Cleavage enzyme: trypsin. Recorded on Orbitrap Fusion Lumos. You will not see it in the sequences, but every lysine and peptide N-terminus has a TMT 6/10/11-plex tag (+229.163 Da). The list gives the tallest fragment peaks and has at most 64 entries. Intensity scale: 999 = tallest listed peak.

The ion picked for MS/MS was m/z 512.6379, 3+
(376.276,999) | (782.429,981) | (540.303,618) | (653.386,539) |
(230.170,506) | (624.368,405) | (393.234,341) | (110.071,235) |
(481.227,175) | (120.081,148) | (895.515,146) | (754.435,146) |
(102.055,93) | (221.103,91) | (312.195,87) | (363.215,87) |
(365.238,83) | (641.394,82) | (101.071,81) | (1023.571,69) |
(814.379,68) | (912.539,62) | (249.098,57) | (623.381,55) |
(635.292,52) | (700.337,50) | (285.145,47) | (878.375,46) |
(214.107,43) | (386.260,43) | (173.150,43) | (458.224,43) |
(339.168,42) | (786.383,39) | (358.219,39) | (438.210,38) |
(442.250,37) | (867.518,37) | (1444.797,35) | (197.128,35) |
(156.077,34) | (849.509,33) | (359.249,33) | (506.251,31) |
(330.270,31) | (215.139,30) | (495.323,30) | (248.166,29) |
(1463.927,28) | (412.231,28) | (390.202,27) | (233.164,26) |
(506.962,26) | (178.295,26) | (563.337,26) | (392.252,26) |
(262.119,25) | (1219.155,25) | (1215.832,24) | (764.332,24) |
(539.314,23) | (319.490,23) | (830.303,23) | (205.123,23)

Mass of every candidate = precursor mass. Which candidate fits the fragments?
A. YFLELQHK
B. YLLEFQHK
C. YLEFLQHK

Choice A, YFLELQHK. Matched b and y ions stand at 8 for A, 5 for B and 6 for C.

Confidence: 99%
Fragment annotation: 101.071 Imm-Q | 102.055 Imm-E | 110.071 Imm-H | 120.081 Imm-F | 230.170 intact tag | 359.249 y1-NH3+ | 365.238 a1+ | 376.276 y1+ | 390.202 int(FLE) | 393.234 b1+ | 495.323 y2-H2O+ | 506.962 prec-NH3+++ | 540.303 b2+ | 563.337 y7-H2O++ | 623.381 y3-H2O+ | 624.368 y3-NH3+ | 641.394 y3+ | 653.386 b3+ | 754.435 a4+ | 782.429 b4+ | 867.518 a5+ | 895.515 b5+ | 1023.571 b6+